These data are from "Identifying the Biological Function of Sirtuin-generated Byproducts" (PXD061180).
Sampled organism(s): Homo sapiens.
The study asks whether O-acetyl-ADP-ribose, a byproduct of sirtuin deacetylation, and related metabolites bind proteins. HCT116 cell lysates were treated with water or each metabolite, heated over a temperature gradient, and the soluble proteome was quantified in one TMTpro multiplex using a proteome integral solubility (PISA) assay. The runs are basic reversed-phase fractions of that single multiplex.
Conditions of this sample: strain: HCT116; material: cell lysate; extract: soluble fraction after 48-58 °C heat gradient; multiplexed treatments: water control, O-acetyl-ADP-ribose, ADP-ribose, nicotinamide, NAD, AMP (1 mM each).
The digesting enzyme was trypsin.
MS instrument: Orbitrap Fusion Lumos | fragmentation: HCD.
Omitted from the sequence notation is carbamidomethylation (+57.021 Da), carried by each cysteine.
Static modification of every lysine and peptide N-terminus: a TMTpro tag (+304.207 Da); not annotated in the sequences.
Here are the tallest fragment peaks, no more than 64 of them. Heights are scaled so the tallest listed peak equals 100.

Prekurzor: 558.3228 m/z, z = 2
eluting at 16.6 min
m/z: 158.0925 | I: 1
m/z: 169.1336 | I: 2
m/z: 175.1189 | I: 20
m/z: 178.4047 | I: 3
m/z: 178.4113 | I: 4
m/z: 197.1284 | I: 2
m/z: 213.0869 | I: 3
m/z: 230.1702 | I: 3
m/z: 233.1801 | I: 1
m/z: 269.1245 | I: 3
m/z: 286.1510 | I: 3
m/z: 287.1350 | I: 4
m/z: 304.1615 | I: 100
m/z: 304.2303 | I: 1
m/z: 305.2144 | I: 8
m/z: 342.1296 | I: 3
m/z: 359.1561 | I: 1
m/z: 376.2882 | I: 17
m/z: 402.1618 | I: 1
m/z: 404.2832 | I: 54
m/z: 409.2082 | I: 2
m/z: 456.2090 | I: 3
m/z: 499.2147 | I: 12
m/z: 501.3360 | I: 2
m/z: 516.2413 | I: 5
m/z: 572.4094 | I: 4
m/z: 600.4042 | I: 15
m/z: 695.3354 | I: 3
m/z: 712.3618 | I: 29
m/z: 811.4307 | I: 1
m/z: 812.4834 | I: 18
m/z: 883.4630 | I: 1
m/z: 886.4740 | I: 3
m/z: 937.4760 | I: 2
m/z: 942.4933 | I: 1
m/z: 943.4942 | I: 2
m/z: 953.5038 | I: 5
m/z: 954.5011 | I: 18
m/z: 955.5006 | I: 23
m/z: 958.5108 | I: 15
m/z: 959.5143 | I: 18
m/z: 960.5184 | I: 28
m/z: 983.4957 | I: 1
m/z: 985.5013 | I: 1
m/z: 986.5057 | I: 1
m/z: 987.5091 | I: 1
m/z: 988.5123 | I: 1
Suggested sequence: VPVPDER [99%]
Formula: C43[13C]7H83N11[15N]2O15; Explained intensity: 68%; Bond coverage: 5 of 6; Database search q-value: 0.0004; Taxon: Homo sapiens; Neutral mass: 1114.631 Da
Interpreted peaks: 304.1615 = y2; 404.2832 = b1; 712.3618 = y6; 175.1189 = y1; 812.4834 = b5; 376.2882 = a1; 600.4042 = b3; 499.2147 = y4-17; 305.2144 = whole tag; 516.2413 = y4; 287.1350 = y2-17; 572.4094 = a3; 286.1510 = y2-18; 342.1296 = int(PDE); 695.3354 = y6-17; 213.0869 = int(PD); 197.1284 = int(PV); 169.1336 = int(PV-28); 501.3360 = b2; 409.2082 = int(PVPD); 158.0925 = y1-17; 402.1618 = y3-17